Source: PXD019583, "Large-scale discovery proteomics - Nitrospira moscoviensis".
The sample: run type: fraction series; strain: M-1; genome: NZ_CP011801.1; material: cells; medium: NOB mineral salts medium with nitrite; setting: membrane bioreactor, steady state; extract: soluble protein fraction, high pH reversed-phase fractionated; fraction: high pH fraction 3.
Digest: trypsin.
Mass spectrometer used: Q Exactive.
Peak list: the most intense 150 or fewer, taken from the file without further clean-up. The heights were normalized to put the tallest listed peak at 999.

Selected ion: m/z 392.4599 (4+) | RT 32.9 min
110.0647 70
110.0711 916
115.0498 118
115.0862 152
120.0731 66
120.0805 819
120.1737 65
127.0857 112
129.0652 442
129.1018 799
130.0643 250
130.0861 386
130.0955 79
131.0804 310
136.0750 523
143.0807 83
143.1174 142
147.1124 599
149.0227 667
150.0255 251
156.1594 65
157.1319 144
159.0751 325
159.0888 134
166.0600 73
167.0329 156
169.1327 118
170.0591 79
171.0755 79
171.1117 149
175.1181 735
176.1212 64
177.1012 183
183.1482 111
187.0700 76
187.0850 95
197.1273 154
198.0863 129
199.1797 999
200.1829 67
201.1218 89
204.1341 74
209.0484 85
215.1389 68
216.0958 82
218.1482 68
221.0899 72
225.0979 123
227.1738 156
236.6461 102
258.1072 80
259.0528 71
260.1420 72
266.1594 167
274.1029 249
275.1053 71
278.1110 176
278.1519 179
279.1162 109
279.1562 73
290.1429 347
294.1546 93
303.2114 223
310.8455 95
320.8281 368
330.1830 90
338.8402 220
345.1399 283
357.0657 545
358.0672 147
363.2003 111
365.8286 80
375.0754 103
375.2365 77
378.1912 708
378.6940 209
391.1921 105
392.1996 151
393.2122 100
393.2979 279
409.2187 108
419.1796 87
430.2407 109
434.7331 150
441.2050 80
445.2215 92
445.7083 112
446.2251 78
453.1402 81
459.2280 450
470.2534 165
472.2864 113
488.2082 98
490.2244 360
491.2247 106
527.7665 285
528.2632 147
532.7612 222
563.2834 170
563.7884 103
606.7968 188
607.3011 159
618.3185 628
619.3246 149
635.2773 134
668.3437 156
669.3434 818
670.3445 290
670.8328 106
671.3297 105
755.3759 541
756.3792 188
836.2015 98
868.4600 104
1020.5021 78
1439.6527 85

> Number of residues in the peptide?
The peptide is 15 residues long.

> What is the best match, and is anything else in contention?
LIGASADAIHKAEDR [confident]

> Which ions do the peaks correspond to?
110.0711 immonium H | 175.1181 y1 | 176.1212 y1 isotope | 198.0863 internal-GAS-H2O | 199.1797 a2 | 200.1829 a2 isotope | 216.0958 internal-GAS | 227.1738 b2 | 258.1072 internal-ADA | 274.1029 internal-SAD | 275.1053 internal-SAD isotope | 290.1429 y2 | 345.1399 internal-ASAD | 378.1912 y6++ | 378.6940 y6++ isotope | 434.7331 y7++ | 470.2534 y8++ | 490.2244 y4 | 491.2247 y4 isotope | 527.7665 y9++ | 528.2632 y9++ isotope | 563.2834 y10++ | 563.7884 y10++ isotope | 606.7968 y11++ | 607.3011 y11++ isotope | 618.3185 y5 | 619.3246 y5 isotope | 670.8328 y13++ | 671.3297 y13++ isotope | 755.3759 y6 | 756.3792 y6 isotope | 868.4600 y7

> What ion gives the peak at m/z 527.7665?
The ion y9++ accounts for m/z 527.7665: the last 9 residues (DAIHKAEDR), charge 2+.